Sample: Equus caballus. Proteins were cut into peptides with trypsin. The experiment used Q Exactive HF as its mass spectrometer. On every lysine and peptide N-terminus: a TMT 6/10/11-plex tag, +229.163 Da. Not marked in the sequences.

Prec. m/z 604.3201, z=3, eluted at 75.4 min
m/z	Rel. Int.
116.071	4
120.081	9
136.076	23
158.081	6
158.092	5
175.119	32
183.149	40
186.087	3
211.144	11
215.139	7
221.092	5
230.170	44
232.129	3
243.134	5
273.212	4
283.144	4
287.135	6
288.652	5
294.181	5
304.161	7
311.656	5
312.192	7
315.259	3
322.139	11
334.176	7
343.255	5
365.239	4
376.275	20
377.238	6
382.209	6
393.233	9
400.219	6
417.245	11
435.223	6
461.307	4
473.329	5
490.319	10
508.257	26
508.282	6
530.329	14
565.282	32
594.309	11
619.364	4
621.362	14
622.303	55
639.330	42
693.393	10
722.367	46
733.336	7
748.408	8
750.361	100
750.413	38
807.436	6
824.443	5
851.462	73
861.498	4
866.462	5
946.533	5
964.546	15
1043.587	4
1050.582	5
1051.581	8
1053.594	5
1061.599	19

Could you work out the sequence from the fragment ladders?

The precursor at m/z 604.3201 with charge 3+ has a neutral mass of 1809.938 Da.

y-ion series, C-terminus onward, starting at 19.018 (water plus a proton):
y1 175.119: +156.101 = R
y2 304.161: +129.042 = E
y3 417.245: +113.084 = L/I
y4 530.329: +113.084 = L/I
y5 693.393: +163.064 = Y
y6 750.413: +57.020 = G
y7 851.462: +101.049 = T
y8 964.546: +113.084 = L/I
y9 1061.599: +97.053 = P
MH+ minus the last y ion: 749.35 = a stretch that the mass alone does not identify

b series, reading in from the N-terminus, initial value a proton (1.007):
b1 393.233: +392.226 = Y with the terminal +229.16
b2 508.257: +115.024 = D
b3 565.282: +57.025 = G
b4 622.303: +57.021 = G
b5 750.361: +128.058 = Q

YDGGQPLTGYLLER, calculated mass 1809.946 Da, is the peptide that was matched. The steps do not tell L from I, so the letters chosen there are not shown by the ladders.

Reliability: confident, 99%
Peak identities:
  136.08 imm. Y
  158.09 y1-NH3
  175.12 y1
  183.15 int(PL-CO)
  186.09 int(GQ)
  211.14 int(PL)
  215.14 int(LT)
  221.09 int(GY)
  230.17 whole tag
  243.13 int(LE)
  283.14 int(GQP)
  287.14 y2-NH3
  294.18 int(PLT-H2O)
  304.16 y2
  312.19 int(PLT)
  322.14 int(TGY)
  334.18 int(GYL)
  365.24 a1
  393.23 b1
  400.22 y3-NH3
  417.25 y3
  435.22 int(LTGY)
  508.26 b2
  530.33 y4
  565.28 b3
  594.31 a4
  622.30 b4
  693.39 y5
  722.37 a5
  733.34 b5-NH3
  750.36 b5
  750.41 y6
  851.46 y7
  946.53 y8-H2O
  964.55 y8
  1043.59 y9-H2O
  1061.60 y9